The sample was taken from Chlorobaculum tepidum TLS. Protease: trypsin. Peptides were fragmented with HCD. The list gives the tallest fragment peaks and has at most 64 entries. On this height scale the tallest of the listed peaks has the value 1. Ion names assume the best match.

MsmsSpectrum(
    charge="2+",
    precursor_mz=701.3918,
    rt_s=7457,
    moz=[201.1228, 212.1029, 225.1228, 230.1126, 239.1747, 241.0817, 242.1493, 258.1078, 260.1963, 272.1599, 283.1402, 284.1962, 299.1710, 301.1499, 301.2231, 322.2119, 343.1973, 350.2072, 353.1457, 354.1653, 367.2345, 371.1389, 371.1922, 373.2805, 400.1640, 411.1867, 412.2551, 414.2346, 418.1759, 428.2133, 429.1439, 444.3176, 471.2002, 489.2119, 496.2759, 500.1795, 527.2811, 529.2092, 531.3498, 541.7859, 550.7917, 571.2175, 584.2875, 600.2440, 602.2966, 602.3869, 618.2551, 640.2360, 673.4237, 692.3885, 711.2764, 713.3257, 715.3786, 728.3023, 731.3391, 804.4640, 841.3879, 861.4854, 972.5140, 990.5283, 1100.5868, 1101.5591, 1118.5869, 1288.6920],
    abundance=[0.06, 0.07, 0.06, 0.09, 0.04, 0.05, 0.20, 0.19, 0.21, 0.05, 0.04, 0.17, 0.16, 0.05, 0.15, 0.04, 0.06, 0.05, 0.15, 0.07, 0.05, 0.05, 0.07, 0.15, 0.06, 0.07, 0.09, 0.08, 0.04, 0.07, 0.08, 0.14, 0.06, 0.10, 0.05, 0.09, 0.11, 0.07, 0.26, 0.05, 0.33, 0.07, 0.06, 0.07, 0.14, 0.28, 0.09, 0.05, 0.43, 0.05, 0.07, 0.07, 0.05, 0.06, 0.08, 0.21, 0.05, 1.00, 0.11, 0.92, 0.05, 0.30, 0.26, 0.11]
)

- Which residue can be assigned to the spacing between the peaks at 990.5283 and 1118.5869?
  The peaks are 128.0586 apart, matching glutamine (Q) with residue mass 128.0586.

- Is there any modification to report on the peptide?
  Negative.

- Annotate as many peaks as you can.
  260.1963 [y2 +IK], 373.2805 [y3 +I], 444.3176 [y4 +A], 531.3498 [y5 +S], 602.3869 [y6 +A], 673.4237 [y7 +A], 804.4640 [y8 +M], 861.4854 [y9 +G], 990.5283 [y10 +E], 1118.5869 [y11 +Q], 1288.6920 [y13 +GL], 284.1962 [b3 +LGL], 412.2551 [b4 +Q], 972.5140 [y10-H2O], 1101.5591 [y11-NH3], 550.7917 [y11-H2O^2+], 692.3885 [precursor-H2O^2+], 212.1029 [int. AAS-H2O], 230.1126 [int. AAS], 242.1493 [int. LQ], 258.1078 [int. QE], 272.1599 [int. SAI], 299.1710 [int. GLQ], 301.1499 [int. AASA], 343.1973 [int. ASAI], 371.1922 [int. LQE], 428.2133 [int. GLQE]

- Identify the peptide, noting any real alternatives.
  LGLQEGMAASAIIK
Confidence: near certain
Close rivals: none found

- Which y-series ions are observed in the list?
  y2, y3, y4, y5, y6, y7, y8, y9, y10, y11 and y13.